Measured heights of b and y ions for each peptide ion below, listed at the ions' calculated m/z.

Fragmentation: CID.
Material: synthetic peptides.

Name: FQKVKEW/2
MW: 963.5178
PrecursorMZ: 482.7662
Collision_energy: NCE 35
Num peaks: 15
205.097 150 y(1)
276.134 390 b(2)
316.200 180 b(5)^2+
334.140 40 y(2)
345.203 30 y(5)^2+
380.721 70 b(6)^2+
404.229 70 b(3)
409.232 70 y(6)^2+
462.235 150 y(3)
503.298 160 b(4)
561.303 310 y(4)
631.393 90 b(5)
689.398 999 y(5)
760.435 160 b(6)
817.457 40 y(6)

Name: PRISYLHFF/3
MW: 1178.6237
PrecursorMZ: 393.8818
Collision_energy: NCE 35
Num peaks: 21
166.086 180 y(1)
184.126 10 b(3)^2+
227.642 90 b(4)^2+
254.161 110 b(2)
282.152 20 y(4)^2+
309.174 40 b(5)^2+
313.155 320 y(2)
363.684 70 y(5)^2+
367.245 50 b(3)
434.245 999 b(7)^2+
450.214 100 y(3)
454.277 190 b(4)
463.742 20 y(7)^2+
507.780 440 b(8)^2+
541.793 80 y(8)^2+
563.298 290 y(4)
617.341 70 b(5)
726.361 100 y(5)
730.425 230 b(6)
813.393 20 y(6)
867.484 20 b(7)

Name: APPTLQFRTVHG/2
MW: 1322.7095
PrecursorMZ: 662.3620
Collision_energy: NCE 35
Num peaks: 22
213.098 90 y(2)
312.167 10 y(3)
367.198 20 b(4)
413.214 20 y(4)
479.267 20 y(8)^2+
480.282 80 b(5)
529.791 110 y(9)^2+
556.317 70 b(10)^2+
569.315 140 y(5)
578.317 470 y(10)^2+
608.340 100 b(6)
624.846 839 b(11)^2+
626.844 999 y(11)^2+
716.384 200 y(6)
755.409 40 b(7)
844.442 270 y(7)
911.510 40 b(8)
957.526 100 y(8)
1012.557 40 b(9)
1058.574 90 y(9)
1111.626 450 b(10)
1155.627 579 y(10)

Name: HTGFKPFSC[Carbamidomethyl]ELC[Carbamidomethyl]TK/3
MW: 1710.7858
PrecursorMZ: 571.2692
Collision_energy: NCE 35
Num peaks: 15
239.114 105 b(2)
408.191 105 y(3)
443.204 105 b(4)
521.275 158 y(4)
522.728 53 y(8)^2+
635.302 105 y(10)^2+
650.318 53 y(5)
652.808 53 b(11)^2+
708.836 53 y(11)^2+
737.347 894 y(12)^2+
783.347 210 b(13)^2+
787.871 999 y(13)^2+
810.348 105 y(6)
897.380 263 y(7)
1141.502 263 y(9)

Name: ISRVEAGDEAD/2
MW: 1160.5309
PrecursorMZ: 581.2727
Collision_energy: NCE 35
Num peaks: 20
201.123 30 b(2)
205.082 50 y(2)
334.124 20 y(3)
357.224 60 b(3)
414.714 140 b(8)^2+
449.151 40 y(4)
456.293 100 b(4)
479.235 280 b(9)^2+
506.173 230 y(5)
514.754 999 b(10)^2+
585.336 50 b(5)
656.373 200 b(6)
706.253 40 y(7)
713.394 60 b(7)
805.321 30 y(8)
828.421 160 b(8)
957.464 290 b(9)
961.422 30 y(9)
1028.501 40 b(10)
1048.454 20 y(10)

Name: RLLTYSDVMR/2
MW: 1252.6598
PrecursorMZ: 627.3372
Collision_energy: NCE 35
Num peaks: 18
306.159 10 y(2)
383.277 10 b(3)
405.228 679 y(3)
425.227 10 b(7)^2+
484.324 20 b(4)
520.255 20 y(4)
540.281 20 b(9)^2+
549.287 20 y(9)^2+
607.287 30 y(5)
647.388 20 b(5)
734.420 30 b(6)
770.350 30 y(6)
849.446 999 b(7)
871.398 60 y(7)
948.515 140 b(8)
984.482 80 y(8)
1079.555 160 b(9)
1097.566 130 y(9)

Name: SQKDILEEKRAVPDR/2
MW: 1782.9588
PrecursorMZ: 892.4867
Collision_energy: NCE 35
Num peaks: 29
387.199 130 y(3)
421.254 40 y(7)^2+
459.220 80 b(4)
486.267 60 y(4)
536.288 10 b(9)^2+
557.304 190 y(5)
572.304 50 b(5)
606.838 10 y(10)^2+
649.857 10 b(11)^2+
663.380 999 y(11)^2+
685.388 60 b(6)
699.391 70 b(12)^2+
713.405 40 y(6)
720.894 190 y(12)^2+
784.941 110 y(13)^2+
805.431 160 b(14)^2+
814.430 170 b(7)
841.500 160 y(7)
848.971 40 y(14)^2+
943.473 110 b(8)
970.543 60 y(8)
1071.568 30 b(9)
1099.585 10 y(9)
1212.670 20 y(10)
1227.669 70 b(10)
1298.706 20 b(11)
1325.754 20 y(11)
1397.775 220 b(12)
1609.854 849 b(14)

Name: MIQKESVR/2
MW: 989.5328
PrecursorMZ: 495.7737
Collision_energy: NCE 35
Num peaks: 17
175.119 119 y(1)
245.132 220 b(2)
274.187 68 y(2)
309.682 17 y(5)^2+
315.668 68 b(5)^2+
359.184 68 b(6)^2+
361.219 322 y(3)
373.190 542 b(3)
430.253 390 y(7)^2+
490.262 830 y(4)
501.285 17 b(4)
618.357 999 y(5)
630.328 119 b(5)
717.360 51 b(6)
746.416 880 y(6)
816.428 85 b(7)
859.500 85 y(7)

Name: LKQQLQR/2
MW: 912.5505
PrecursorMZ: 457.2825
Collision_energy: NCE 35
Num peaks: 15
175.119 90 y(1)
242.186 230 b(2)
249.655 10 b(4)^2+
272.664 30 y(4)^2+
303.178 90 y(2)
336.693 20 y(5)^2+
370.245 100 b(3)
400.741 360 y(6)^2+
416.262 120 y(3)
498.303 40 b(4)
544.320 240 y(4)
611.388 60 b(5)
672.379 999 y(5)
739.446 50 b(6)
800.474 10 y(6)

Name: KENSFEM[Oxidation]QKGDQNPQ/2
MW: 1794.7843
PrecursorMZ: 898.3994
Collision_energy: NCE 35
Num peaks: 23
358.172 95 y(3)
486.231 143 y(4)
606.288 143 b(5)
658.279 143 y(6)
719.817 95 b(12)^2+
735.331 333 b(6)
769.831 95 y(13)^2+
776.838 999 b(13)^2+
786.374 285 y(7)
825.365 571 b(14)^2+
834.352 238 y(14)^2+
882.366 143 b(7)
914.433 48 y(8)
1010.425 238 b(8)
1061.468 333 y(9)
1138.520 523 b(9)
1190.511 143 y(10)
1310.568 761 b(11)
1337.579 95 y(11)
1424.611 95 y(12)
1438.627 238 b(12)
1538.654 48 y(13)
1552.670 951 b(13)

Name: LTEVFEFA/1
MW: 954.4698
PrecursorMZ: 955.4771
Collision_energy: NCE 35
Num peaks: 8
344.182 20 b(3)
443.250 50 b(4)
513.234 50 y(4)
590.318 140 b(5)
612.303 30 y(5)
719.361 500 b(6)
741.345 30 y(6)
866.429 999 b(7)